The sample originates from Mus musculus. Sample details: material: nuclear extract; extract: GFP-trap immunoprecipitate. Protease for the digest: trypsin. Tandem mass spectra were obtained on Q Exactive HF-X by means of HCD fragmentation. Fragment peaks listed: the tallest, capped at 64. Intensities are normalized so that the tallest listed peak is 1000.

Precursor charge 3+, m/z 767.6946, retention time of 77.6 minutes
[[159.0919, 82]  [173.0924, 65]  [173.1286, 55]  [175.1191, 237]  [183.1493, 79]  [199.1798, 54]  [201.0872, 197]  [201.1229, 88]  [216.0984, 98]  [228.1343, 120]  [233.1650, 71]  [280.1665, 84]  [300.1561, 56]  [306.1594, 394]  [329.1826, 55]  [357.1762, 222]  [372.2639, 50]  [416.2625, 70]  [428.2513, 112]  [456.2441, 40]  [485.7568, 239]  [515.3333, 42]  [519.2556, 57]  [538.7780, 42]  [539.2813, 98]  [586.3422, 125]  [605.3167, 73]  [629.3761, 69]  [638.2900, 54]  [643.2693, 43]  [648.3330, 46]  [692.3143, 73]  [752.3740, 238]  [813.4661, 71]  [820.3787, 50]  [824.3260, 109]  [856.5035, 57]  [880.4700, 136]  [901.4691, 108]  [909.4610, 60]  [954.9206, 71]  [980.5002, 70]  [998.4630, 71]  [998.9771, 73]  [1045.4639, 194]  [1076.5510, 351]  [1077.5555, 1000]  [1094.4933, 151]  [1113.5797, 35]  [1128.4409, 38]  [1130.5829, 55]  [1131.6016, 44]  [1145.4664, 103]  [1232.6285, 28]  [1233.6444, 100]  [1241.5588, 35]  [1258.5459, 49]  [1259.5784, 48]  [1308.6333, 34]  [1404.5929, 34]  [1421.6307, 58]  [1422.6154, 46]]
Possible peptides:
- QEGDRLSDEDLYKFLADMR (90%)
Chemical formula: C98H153N27O35S
Error: -5.4 ppm
Explained intensity: 21%
Backbone bonds with an ion: 7 of 18
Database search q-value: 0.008
Organism: Mus musculus
Order taken from the database: Q1-D10, L15-D17
Fragment assignments: [(175.1191, "y1"), (306.1594, "y2"), (605.3167, "y5"), (752.3740, "y6"), (880.4700, "y7"), (998.4630, "b17^2"), (1128.4409, "b10-NH3"), (1145.4664, "b10"), (1258.5459, "b11"), (1404.5929, "b12-NH3"), (1421.6307, "b12")]
Further peaks fit a co-eluting peptide: AEVGVPAEFGIWTR (2+), giving b2 201.0872, b3 300.1561, b4 357.1762, b5 456.2441, y9 1076.5510